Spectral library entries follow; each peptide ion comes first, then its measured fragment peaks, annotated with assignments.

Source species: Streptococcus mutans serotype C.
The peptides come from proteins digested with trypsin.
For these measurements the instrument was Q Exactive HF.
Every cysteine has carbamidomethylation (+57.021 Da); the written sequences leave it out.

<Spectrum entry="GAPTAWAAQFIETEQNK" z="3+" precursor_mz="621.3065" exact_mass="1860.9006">
<mz>129.066 129.102 130.065 130.086 136.076 147.113 159.092 171.112 175.119 181.097 183.149 193.097 199.107 200.102 201.122 213.086 218.150 226.119 228.132 233.165 252.134 261.156 270.145 303.672 371.201 372.188 380.191 389.214 428.225 429.237 456.224 457.223 500.248 509.250 516.329 518.256 527.257 584.278 596.857 598.296 601.422 602.271 619.305 629.415 647.335 655.319 687.337 714.839 726.353 730.334 731.329 732.456 748.346 760.433 761.424 821.400 843.406 857.475 861.424 875.479 976.521 977.532 1004.527 1008.499</mz>
<rel_int>17 53 9 8 45 20 23 9 29 19 20 17 10 10 14 8 24 9 8 21 16 27 18 48 10 24 10 25 10 20 8 9 10 7 9 17 34 8 9 25 15 8 56 49 49 8 26 9 31 22 10 8 100 39 9 10 8 48 46 79 10 15 36 44</rel_int>
<ion>"b(2)" "y(1)-H2O" "" "y(1)-NH3" "" "y(1)" "imm W" "" "" "" "" "" "" "" "" "" "" "b(3)" "" "" "internal APT-H2O" "y(2)" "internal APT" "" "y(3)-H2O" "y(3)-NH3" "b(5)-H2O" "y(3)" "" "" "internal PTAW" "" "y(4)-H2O" "" "" "y(4)" "internal PTAWA" "b(6)" "" "internal PTAWAA" "" "" "y(5)" "" "" "b(7)" "" "" "b(8)" "y(6)-H2O" "" "" "y(6)" "" "" "" "" "" "y(7)" "" "" "" "" "y(8)"</ion>
</Spectrum>
Conf.: very high

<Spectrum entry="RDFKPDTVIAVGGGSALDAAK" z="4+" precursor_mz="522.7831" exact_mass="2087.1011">
<mz>147.113 173.128 175.119 201.123 213.086 216.010 218.150 261.091 283.144 289.186 300.156 303.683 326.171 357.691 371.188 375.235 380.193 386.208 404.214 413.202 421.712 457.233 466.249 471.244 480.251 486.263 492.767 493.262 493.759 501.772 503.294 506.764 514.290 515.771 517.298 536.793 547.300 549.803 552.319 558.318 563.309 563.807 572.312 588.335 604.339 618.334 642.359 656.341 675.367 691.373 732.389 759.377 764.323 789.408 802.401 820.415 828.420 830.410 846.432 892.418 898.460 931.476 1016.534 1030.529</mz>
<rel_int>31 15 18 21 20 21 29 16 19 47 23 14 12 16 14 20 20 23 65 15 15 24 38 24 39 12 17 14 16 40 33 36 13 45 100 28 29 22 25 27 12 13 45 74 23 19 20 12 39 61 38 22 14 31 13 44 24 15 84 12 13 12 33 35</rel_int>
<ion>"y(1)" "" "" "y(2)-NH3" "internal PD" "" "y(2)" "" "" "y(3)" "internal ALD" "" "" "y(8)-H2O^2+" "b(6)-H2O^2+" "" "b(6)^2+" "" "y(4)" "internal PDTV" "b(7)-H2O^2+" "" "" "b(8)-H2O^2+" "b(8)^2+" "" "" "" "" "" "" "" "" "" "y(5)" "b(9)^2+" "b(4)" "" "" "" "b(10)-H2O^2+" "b(10)-H2O^2+ M+1" "b(10)^2+" "y(6)" "" "" "" "" "y(7)" "" "y(8)" "b(6)" "" "y(9)" "" "" "y(10)-H2O" "" "y(10)" "" "" "" "y(12)" ""</ion>
</Spectrum>
Conf.: very high

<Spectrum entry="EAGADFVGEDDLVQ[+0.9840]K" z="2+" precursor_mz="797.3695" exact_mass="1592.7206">
<mz>120.081 129.066 130.086 155.082 173.092 183.077 212.103 216.985 219.150 244.092 258.109 258.144 263.101 276.155 283.140 311.134 375.225 380.159 417.125 426.161 488.312 502.209 530.209 573.233 603.332 629.271 718.376 847.394 903.442 904.427 1003.493 1150.546 1265.594</mz>
<rel_int>11 7 6 6 27 18 18 32 7 38 21 17 6 11 20 23 10 7 6 68 8 8 8 7 7 6 7 7 21 100 46 21 19</rel_int>
<ion>"imm F" "internal AG" "y(1)-NH3" "" "a(2)" "b(2)-H2O" "" "" "" "internal GAD" "b(3)" "y(2)-H2O" "internal DF" "y(2)" "" "b(4)-H2O" "y(3)" "" "internal GEDD" "b(5)-H2O" "y(4)" "" "" "b(6)-H2O" "y(5)" "" "" "y(7)" "" "y(8)" "y(9)" "y(10)" "y(11)"</ion>
</Spectrum>
Conf.: very high

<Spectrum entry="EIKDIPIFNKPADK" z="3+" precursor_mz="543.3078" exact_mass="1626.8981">
<mz>120.081 129.102 129.112 130.087 136.076 147.112 175.119 183.150 197.128 201.124 211.144 215.139 216.781 217.082 226.119 227.102 243.144 244.129 262.141 284.124 303.659 326.173 357.213 375.201 385.208 399.205 412.221 430.230 434.726 435.227 443.237 468.245 472.256 485.262 490.228 498.755 499.765 513.273 515.291 553.342 558.323 565.292 581.332 583.317 591.304 599.340 600.352 601.259 618.285 650.344 671.342 672.360 673.353 678.378 694.328 715.426 797.408 802.417 819.435 822.443 862.343 868.434 1029.568 1079.559</mz>
<rel_int>94 100 5 20 32 24 22 17 13 17 6 39 37 4 17 6 5 6 13 7 18 5 13 17 5 7 8 83 18 20 15 22 5 5 17 52 6 6 8 5 16 12 42 6 5 22 7 6 17 16 7 24 8 18 5 5 6 6 37 5 6 7 16 5</rel_int>
<ion>"imm F" "y(1)-H2O" "" "y(1)-NH3" "" "y(1)" "" "internal IP-CO" "" "" "internal IP" "a(2)" "" "" "" "" "internal NK" "y(2)-H2O" "y(2)" "internal PAD" "" "internal DIP" "internal IKD" "internal IFN" "" "" "y(4)-H2O" "y(4)" "" "" "" "b(4)-H2O" "internal PIFN" "" "" "" "" "" "y(9)^2+" "" "y(5)" "" "b(5)-H2O" "" "" "b(5)" "internal PIFNK" "" "" "" "" "y(6)" "" "b(6)-H2O" "" "" "" "y(7)-NH3" "y(7)" "" "" "" "y(9)" ""</ion>
</Spectrum>
Conf.: very high